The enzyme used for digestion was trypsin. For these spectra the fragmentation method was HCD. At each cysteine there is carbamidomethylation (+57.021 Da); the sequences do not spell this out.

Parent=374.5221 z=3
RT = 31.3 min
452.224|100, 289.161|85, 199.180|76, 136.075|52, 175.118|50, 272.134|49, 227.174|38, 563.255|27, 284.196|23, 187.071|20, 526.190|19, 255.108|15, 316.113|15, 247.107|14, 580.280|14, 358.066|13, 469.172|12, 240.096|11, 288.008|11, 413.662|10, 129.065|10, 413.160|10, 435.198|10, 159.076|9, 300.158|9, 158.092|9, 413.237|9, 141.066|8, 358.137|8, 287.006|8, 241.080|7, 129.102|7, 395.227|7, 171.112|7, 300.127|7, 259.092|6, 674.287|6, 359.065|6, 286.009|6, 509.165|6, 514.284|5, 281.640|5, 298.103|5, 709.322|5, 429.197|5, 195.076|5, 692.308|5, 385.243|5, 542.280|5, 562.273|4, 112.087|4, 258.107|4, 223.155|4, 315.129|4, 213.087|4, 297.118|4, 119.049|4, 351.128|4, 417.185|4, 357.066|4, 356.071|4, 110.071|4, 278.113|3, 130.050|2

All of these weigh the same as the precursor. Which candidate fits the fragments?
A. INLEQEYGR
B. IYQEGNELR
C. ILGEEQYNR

Answer: C

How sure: confident
Annotated peaks:
112.087  imm R-NH3
136.075  imm Y
158.092  y1-NH3
159.076  int(GE-CO)
171.112  int(LG)
175.118  y1
187.071  int(GE)
199.180  a2
227.174  b2
240.096  int(EQ-H2O)
241.080  int(EE-H2O)
258.107  int(EQ)
259.092  int(EE)
272.134  y2-NH3
278.113  int(YN)
284.196  b3
289.161  y2
298.103  int(GEE-H2O)
316.113  int(GEE)
385.243  a4
395.227  b4-H2O
413.237  b4
429.197  int(LGEE)
435.198  y3-NH3
452.224  y3
514.284  a5
542.280  b5
562.273  y4-H2O
563.255  y4-NH3
580.280  y4
709.322  y5